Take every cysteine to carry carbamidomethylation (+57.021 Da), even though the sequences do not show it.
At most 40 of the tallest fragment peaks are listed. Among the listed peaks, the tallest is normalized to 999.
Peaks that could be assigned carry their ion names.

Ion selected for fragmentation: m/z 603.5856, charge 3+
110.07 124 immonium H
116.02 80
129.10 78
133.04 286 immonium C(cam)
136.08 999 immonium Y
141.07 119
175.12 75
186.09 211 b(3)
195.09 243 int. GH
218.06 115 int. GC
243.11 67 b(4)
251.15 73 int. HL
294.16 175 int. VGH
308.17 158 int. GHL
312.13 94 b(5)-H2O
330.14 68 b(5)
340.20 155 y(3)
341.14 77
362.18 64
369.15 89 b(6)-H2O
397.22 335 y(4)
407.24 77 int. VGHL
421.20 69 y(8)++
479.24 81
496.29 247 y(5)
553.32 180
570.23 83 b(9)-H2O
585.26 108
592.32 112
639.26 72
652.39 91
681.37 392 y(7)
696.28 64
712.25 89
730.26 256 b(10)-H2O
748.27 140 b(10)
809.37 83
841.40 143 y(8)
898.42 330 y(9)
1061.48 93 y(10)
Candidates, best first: {"GGAGSGGGSCYGCGQVGHLA": 0.99}
PTMs: only the fixed ones
Molecular formula: C71H109N25O27S2
Monoisotopic mass: 1807.7366 Da
Share of listed intensity explained: 79%
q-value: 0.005

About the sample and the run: organism=Phaffia rhodozyma. Conditions of this sample: strain: CBS 6938; material: cells; time: 12 h culture; extract: K-ε-GG ubiquitin remnant peptide enrichment. Proteins were subjected to digestion with trypsin. Instrument: Q Exactive HF-X, HCD.